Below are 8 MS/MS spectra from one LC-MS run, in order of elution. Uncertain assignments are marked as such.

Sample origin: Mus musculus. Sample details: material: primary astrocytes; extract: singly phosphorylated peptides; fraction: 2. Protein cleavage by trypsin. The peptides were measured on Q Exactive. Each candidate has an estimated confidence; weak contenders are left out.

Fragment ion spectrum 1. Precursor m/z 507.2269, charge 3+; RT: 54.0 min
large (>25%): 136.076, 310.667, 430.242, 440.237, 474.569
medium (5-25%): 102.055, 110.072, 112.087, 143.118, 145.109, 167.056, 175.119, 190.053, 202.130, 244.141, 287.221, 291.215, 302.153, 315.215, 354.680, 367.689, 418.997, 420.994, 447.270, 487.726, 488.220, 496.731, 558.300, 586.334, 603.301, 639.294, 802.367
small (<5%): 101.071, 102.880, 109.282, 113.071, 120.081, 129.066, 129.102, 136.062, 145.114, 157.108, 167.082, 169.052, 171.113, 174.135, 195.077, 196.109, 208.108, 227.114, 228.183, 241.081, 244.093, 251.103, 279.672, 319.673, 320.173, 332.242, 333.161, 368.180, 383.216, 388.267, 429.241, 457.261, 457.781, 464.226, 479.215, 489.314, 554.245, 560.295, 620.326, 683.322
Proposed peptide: (itraq4)-GLDQEDYGRS(ph)R
Posterior probability: 98%
Mods: an iTRAQ 4-plex tag on the N-terminus and phosphorylation on S10
Monoisotopic mass: 1518.6586 Da
Matched peaks: [(175.119, "y1"), (202.130, "b1"), (315.215, "b2"), (430.242, "b3"), (558.300, "b4"), (802.367, "b6"), (157.108, "y1-H2O"), (244.141, "y2-H3PO4"), (457.261, "y4-H3PO4"), (620.326, "y5-H3PO4"), (310.667, "y5-H3PO4^2"), (368.180, "y6-H3PO4^2"), (496.731, "y8-H3PO4^2"), (554.245, "y9-H3PO4^2"), (174.135, "a1"), (287.221, "a2"), (474.569, "p-H3PO4^3"), (244.093, "int DQ"), (101.071, "imm Q"), (102.055, "imm E"), (112.087, "imm R-NH3"), (136.076, "imm Y"), (145.109, "whole tag")]

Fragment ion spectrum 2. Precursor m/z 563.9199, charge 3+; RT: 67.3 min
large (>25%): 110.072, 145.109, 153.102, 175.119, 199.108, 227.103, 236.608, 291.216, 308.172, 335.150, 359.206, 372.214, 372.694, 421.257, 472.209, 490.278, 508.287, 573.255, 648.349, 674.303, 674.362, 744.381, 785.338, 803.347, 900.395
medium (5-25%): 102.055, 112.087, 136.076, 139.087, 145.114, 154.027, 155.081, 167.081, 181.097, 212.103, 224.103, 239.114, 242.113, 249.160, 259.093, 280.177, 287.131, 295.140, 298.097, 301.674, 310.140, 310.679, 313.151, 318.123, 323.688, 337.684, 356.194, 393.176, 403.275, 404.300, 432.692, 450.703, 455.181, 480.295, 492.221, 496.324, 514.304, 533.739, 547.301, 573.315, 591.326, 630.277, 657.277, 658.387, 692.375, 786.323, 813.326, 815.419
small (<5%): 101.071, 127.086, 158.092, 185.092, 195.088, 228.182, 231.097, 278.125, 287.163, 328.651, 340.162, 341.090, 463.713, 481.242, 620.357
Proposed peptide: (itraq4)-YLSTT(ph)PETTHC(cam)R
Posterior probability: 90%
Other contenders: (itraq4)-YLST(ph)TPETTHC(cam)R, probability 5%
The peaks do not settle the modification site.
Mods: an iTRAQ 4-plex tag on the N-terminus, phosphorylation on T5 and carbamidomethylation on C11
Monoisotopic mass: 1688.7351 Da
Matched peaks (first sequence): [(175.119, "y1"), (335.150, "y2"), (472.209, "y3"), (236.608, "y3^2"), (573.255, "y4"), (287.131, "y4^2"), (674.303, "y5"), (803.347, "y6"), (900.395, "y7"), (450.703, "y7^2"), (308.172, "b1"), (421.257, "b2"), (508.287, "b3"), (158.092, "y1-NH3"), (318.123, "y2-NH3"), (455.181, "y3-NH3"), (278.125, "y4-H2O^2"), (657.277, "y5-NH3"), (328.651, "y5-H2O^2"), (785.338, "y6-H2O"), (786.323, "y6-NH3"), (393.176, "y6-H2O^2"), (492.221, "y8-H3PO4^2"), (490.278, "b3-H2O"), (591.326, "b4-H2O"), (692.375, "b5-H3PO4"), (280.177, "a1"), (480.295, "a3"), (199.108, "int PE-CO"), (227.103, "int PE"), (231.097, "int ET"), (239.114, "int TH"), (298.097, "int HC(cam)"), (340.162, "int TTH"), (102.055, "imm E"), (110.072, "imm H"), (112.087, "imm R-NH3"), (136.076, "imm Y"), (145.109, "whole tag")]

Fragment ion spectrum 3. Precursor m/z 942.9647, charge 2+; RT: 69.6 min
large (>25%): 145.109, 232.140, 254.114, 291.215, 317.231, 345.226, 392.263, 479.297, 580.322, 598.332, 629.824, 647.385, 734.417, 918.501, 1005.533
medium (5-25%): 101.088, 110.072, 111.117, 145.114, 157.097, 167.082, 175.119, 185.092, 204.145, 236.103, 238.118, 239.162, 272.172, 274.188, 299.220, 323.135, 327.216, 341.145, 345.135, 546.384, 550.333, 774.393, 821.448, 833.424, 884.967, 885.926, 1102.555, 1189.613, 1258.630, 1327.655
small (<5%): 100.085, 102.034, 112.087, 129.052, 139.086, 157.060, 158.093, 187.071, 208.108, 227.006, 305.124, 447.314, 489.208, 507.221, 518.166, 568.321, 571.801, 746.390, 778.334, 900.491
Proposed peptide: (itraq4)-SLPSS(ph)PSSPSSPASTK(itraq4)
Posterior probability: 95%
Mods: an iTRAQ 4-plex tag on the N-terminus, phosphorylation on S5 and an iTRAQ 4-plex tag on K16
Monoisotopic mass: 1883.9121 Da
Matched peaks: [(291.215, "y1"), (392.263, "y2"), (479.297, "y3"), (550.333, "y4"), (647.385, "y5"), (734.417, "y6"), (821.448, "y7"), (918.501, "y8"), (1005.533, "y9"), (1189.613, "y11"), (232.140, "b1"), (345.226, "b2"), (274.188, "y1-NH3"), (900.491, "y8-H2O"), (1258.630, "y12-H3PO4"), (629.824, "y12-H3PO4^2"), (327.216, "b2-H2O"), (598.332, "b5-H3PO4"), (204.145, "a1"), (317.231, "a2"), (157.097, "int PS-CO"), (167.082, "int PS-H2O"), (185.092, "int PS"), (145.109, "whole tag")]

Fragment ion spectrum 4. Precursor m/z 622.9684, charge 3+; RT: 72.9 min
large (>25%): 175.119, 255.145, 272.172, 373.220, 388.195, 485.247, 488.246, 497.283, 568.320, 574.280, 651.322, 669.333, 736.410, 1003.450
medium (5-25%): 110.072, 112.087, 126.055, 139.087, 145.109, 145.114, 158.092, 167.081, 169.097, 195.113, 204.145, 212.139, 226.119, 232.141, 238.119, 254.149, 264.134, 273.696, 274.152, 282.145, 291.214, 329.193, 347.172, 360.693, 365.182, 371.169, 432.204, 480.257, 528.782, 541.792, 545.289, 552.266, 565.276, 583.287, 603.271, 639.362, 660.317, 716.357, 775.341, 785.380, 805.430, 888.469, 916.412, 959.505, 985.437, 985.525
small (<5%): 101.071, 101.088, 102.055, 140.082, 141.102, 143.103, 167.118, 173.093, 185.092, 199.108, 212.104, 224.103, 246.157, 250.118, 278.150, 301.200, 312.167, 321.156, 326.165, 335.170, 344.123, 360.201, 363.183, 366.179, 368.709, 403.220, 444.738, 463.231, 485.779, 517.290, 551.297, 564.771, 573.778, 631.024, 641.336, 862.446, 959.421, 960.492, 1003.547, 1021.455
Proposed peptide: (itraq4)-ENPPSPPTS(ph)PAAPQPR
Posterior probability: 98%
Mods: an iTRAQ 4-plex tag on the N-terminus and phosphorylation on S9
Monoisotopic mass: 1865.8795 Da
Matched peaks: [(175.119, "y1"), (272.172, "y2"), (497.283, "y4"), (568.320, "y5"), (639.362, "y6"), (736.410, "y7"), (368.709, "y7^2"), (274.152, "b1"), (388.195, "b2"), (485.247, "b3"), (669.333, "b5"), (158.092, "y1-NH3"), (255.145, "y2-NH3"), (480.257, "y4-NH3"), (551.297, "y5-NH3"), (805.430, "y8-H3PO4"), (403.220, "y8-H3PO4^2"), (371.169, "b2-NH3"), (565.276, "b4-NH3"), (651.322, "b5-H2O"), (246.157, "a1"), (360.201, "a2"), (641.336, "a5"), (264.134, "int PPS-H2O"), (282.145, "int PPS"), (101.071, "imm Q"), (102.055, "imm E"), (112.087, "imm R-NH3"), (145.109, "whole tag")]

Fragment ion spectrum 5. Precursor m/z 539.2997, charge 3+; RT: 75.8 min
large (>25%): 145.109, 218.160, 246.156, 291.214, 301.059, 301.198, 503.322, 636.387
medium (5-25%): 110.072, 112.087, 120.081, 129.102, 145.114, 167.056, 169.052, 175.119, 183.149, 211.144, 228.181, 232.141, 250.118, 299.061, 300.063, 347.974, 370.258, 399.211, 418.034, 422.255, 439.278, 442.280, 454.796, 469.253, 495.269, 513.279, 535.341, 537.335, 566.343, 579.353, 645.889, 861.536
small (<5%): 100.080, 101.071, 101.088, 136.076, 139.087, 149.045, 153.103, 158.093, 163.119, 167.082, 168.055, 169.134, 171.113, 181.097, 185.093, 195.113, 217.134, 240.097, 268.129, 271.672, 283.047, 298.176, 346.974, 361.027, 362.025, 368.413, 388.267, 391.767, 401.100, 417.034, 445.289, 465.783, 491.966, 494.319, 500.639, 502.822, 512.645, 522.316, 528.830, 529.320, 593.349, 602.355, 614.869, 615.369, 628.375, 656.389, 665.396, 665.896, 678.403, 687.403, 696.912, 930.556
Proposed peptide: (itraq4)-TPTS(ph)PK(itraq4)TLMK(itraq4)
Posterior probability: 80%
Other contenders: (itraq4)-TPT(ph)SPK(itraq4)TLMK(itraq4), probability 10%; (itraq4)-T(ph)PTSPK(itraq4)TLMK(itraq4), probability 5%
The peaks do not settle the modification site.
Matched peaks (first sequence): [(291.214, "y1"), (422.255, "y2"), (535.341, "y3"), (636.387, "y4"), (454.796, "y5^2"), (503.322, "y6^2"), (246.156, "b1"), (494.319, "y6-H2O^2"), (513.279, "b4-H3PO4"), (218.160, "a1"), (145.109, "whole tag")]

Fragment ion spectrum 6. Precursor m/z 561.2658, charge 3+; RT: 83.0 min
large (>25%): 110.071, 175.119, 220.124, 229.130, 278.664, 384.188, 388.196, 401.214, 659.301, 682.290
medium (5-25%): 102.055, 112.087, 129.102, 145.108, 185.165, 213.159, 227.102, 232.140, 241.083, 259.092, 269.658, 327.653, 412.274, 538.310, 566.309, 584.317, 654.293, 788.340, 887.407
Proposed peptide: (itraq4)-SSS(ph)PVLVEEEPER
Posterior probability: 80%
Other contenders: (itraq4)-SS(ph)SPVLVEEEPER, probability 20%
The peaks do not settle the modification site.
Matched peaks (first sequence): [(175.119, "y1"), (401.214, "y3"), (659.301, "y5"), (788.340, "y6"), (887.407, "y7"), (232.140, "b1"), (682.290, "b5"), (384.188, "y3-NH3"), (388.196, "b3-H3PO4"), (584.317, "b5-H3PO4"), (654.293, "a5"), (185.165, "int VL-CO"), (213.159, "int VL"), (227.102, "int EP"), (241.083, "int EE-H2O"), (259.092, "int EE"), (102.055, "imm E"), (112.087, "imm R-NH3"), (145.108, "whole tag")]

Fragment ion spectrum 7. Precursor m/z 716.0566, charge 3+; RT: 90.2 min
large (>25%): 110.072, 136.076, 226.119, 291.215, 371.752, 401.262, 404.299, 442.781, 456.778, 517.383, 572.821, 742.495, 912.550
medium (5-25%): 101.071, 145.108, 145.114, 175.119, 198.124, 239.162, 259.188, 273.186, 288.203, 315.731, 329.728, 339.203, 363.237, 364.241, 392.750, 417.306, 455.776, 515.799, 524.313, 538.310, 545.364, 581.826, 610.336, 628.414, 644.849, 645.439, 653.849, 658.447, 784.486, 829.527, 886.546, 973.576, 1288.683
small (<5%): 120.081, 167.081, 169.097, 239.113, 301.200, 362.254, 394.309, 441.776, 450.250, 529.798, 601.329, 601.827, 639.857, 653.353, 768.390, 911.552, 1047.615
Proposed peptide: (itraq4)-K(itraq4)QIS(ph)GQYSGSPQLLK(itraq4)
Posterior probability: 99%
Mods: an iTRAQ 4-plex tag on the N-terminus, an iTRAQ 4-plex tag on K1, phosphorylation on S4 and an iTRAQ 4-plex tag on K15
Monoisotopic mass: 2145.1560 Da
Matched peaks: [(291.215, "y1"), (404.299, "y2"), (517.383, "y3"), (645.439, "y4"), (742.495, "y5"), (371.752, "y5^2"), (829.527, "y6"), (886.546, "y7"), (973.576, "y8"), (417.306, "b1"), (545.364, "b2"), (273.186, "b2^2"), (658.447, "b3"), (329.728, "b3^2"), (628.414, "y4-NH3"), (363.237, "y5-NH3^2"), (364.241, "b4-H3PO4^2"), (784.486, "b5-H3PO4"), (392.750, "b5-H3PO4^2"), (912.550, "b6-H3PO4"), (456.778, "b6-H3PO4^2"), (538.310, "b7-H3PO4^2"), (581.826, "b8-H3PO4^2"), (610.336, "b9-H3PO4^2"), (653.849, "b10-H3PO4^2"), (198.124, "int PQ-CO"), (226.119, "int PQ"), (339.203, "int PQL"), (101.071, "imm Q"), (136.076, "imm Y"), (145.108, "whole tag")]

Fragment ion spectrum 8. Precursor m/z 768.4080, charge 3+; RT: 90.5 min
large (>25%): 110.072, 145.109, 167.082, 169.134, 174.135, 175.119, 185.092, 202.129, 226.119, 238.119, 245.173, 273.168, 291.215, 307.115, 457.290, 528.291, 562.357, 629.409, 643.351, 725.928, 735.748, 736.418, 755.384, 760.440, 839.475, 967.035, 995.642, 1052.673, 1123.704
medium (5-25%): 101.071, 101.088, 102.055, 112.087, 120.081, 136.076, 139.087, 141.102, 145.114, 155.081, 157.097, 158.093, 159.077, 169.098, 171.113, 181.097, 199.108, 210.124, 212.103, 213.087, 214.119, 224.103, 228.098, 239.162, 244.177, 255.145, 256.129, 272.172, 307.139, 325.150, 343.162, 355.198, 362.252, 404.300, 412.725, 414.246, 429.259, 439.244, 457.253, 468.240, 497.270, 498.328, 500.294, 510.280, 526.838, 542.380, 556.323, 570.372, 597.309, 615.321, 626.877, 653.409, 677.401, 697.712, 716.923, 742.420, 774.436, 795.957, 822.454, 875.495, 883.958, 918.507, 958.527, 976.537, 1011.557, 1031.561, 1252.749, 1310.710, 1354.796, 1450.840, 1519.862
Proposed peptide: (itraq4)-GAPSASAS(ph)PTEAGPLRPQIK(itraq4)
Posterior probability: 99%
Mods: an iTRAQ 4-plex tag on the N-terminus, phosphorylation on S8 and an iTRAQ 4-plex tag on K20
Monoisotopic mass: 2302.1926 Da
Matched peaks: [(291.215, "y1"), (404.300, "y2"), (629.409, "y4"), (995.642, "y7"), (498.328, "y7^2"), (1052.673, "y8"), (526.838, "y8^2"), (1123.704, "y9"), (562.357, "y9^2"), (1252.749, "y10"), (626.877, "y10^2"), (677.401, "y11^2"), (1450.840, "y12"), (725.928, "y12^2"), (202.129, "b1"), (273.168, "b2"), (457.253, "b4"), (528.291, "b5"), (615.321, "b6"), (716.923, "y12-H2O^2"), (1519.862, "y13-H3PO4"), (760.440, "y13-H3PO4^2"), (795.957, "y14-H3PO4^2"), (839.475, "y15-H3PO4^2"), (918.507, "y17-H3PO4^2"), (967.035, "y18-H3PO4^2"), (439.244, "b4-H2O"), (510.280, "b5-H2O"), (597.309, "b6-H2O"), (755.384, "b8-H3PO4"), (174.135, "a1"), (245.173, "a2"), (429.259, "a4"), (500.294, "a5"), (735.748, "p-H3PO4^3"), (141.102, "int AP-CO"), (155.081, "int GP"), (157.097, "int PS-CO"), (159.077, "int SA"), (167.082, "int PS-H2O"), (169.098, "int AP"), (171.113, "int PT-CO"), (181.097, "int PT-H2O"), (185.092, "int PS"), (199.108, "int PT"), (226.119, "int PQ"), (238.119, "int APS-H2O"), (256.129, "int APS"), (343.162, "int PSAS"), (101.071, "imm Q"), (102.055, "imm E"), (112.087, "imm R-NH3"), (145.109, "whole tag")]